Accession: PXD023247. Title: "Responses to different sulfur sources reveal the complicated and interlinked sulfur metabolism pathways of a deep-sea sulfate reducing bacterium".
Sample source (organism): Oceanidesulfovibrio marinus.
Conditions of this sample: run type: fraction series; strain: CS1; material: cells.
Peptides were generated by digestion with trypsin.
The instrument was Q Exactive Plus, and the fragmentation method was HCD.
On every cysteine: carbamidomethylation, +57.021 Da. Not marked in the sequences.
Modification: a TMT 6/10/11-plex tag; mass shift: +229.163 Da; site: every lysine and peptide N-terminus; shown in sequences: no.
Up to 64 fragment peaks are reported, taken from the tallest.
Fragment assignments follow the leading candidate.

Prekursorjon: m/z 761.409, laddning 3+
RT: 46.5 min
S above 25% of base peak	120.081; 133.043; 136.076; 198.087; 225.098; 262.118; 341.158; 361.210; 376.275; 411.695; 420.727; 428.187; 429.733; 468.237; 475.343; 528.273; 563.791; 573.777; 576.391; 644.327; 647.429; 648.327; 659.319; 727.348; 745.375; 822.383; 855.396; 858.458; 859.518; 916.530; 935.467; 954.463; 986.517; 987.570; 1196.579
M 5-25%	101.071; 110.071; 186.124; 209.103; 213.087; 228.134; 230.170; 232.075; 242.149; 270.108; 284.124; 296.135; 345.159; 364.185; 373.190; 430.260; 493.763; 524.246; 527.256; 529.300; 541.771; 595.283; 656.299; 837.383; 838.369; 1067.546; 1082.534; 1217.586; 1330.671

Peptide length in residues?
Length: 17 residues.

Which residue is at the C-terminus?
K, lysine.

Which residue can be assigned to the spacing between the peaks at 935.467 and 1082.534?
Observed difference: 147.067. Matching residue: phenylalanine (F). Residue mass: 147.068.

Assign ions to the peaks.
y1+ +K (376.275), y2+ +V (475.343), y3+ +T (576.391), y4+ +A (647.429), y6++ +PD (430.260), y7+ +G (916.530), y8+ +A (987.570), b4+ (659.319), b5+ +Y (822.383), b6+ +L (935.467), b7+ +F (1082.534), b8+ +N (1196.579), VAG internal (228.134), GPD internal (270.108), PDA internal (284.124), imm. F (120.081), imm. Y (136.076), intact tag (230.170)

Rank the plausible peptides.
DAENYLFNVAGPDATVK
Probability correct: 99%

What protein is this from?
Protein HflK (hflK, A0A6P1ZMT4), residues 149 to 165.

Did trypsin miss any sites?
It has none.

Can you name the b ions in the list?
b4, b5, b6, b7 and b8.

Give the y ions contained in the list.
y1, y2, y3, y4, y6, y7 and y8.